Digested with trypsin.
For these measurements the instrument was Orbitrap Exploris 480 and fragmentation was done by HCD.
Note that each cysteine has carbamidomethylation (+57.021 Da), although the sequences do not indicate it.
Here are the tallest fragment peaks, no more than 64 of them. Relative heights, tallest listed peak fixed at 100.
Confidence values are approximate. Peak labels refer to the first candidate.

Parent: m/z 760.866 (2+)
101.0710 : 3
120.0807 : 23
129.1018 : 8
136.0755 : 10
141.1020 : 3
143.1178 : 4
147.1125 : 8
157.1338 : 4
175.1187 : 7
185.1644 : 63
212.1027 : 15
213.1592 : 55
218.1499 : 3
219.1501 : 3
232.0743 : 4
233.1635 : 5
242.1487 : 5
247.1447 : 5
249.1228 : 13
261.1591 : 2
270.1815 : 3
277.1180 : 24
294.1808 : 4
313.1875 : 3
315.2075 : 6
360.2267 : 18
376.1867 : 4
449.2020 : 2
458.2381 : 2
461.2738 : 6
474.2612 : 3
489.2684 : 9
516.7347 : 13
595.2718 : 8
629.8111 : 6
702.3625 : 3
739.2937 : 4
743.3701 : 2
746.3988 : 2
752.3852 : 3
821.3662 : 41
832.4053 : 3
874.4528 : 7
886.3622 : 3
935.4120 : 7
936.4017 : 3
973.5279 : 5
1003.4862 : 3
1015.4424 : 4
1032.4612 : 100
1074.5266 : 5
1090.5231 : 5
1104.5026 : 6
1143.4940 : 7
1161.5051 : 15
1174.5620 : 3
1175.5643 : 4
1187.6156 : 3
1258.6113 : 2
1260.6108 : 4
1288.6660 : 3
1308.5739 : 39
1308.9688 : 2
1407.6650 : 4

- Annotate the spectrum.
  imm. F (120.0807); y1-H2O (129.1018); y1 (147.1125); a2 (185.1644); internal PN (212.1027); b2 (213.1592); internal VF-CO (219.1501); internal VF (247.1447); internal FE-CO (249.1228); internal FE (277.1180); y2 (294.1808); b3 (360.2267); internal VFE (376.1867); a4 (461.2738); b4 (489.2684); y9++ (516.7347); y5 (595.2718); y7 (821.3662); y8 (935.4120); y9-NH3 (1015.4424); y9 (1032.4612); y10-H2O (1143.4940); y10 (1161.5051); y11 (1308.5739)

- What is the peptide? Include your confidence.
  1) IVFEPNPEGDEFK (confidence 99%)

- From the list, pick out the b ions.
  b2, b3 and b4.

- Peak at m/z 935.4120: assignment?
  That peak, m/z 935.4120, is y8: the last 8 residues (NPEGDEFK), charge 1+.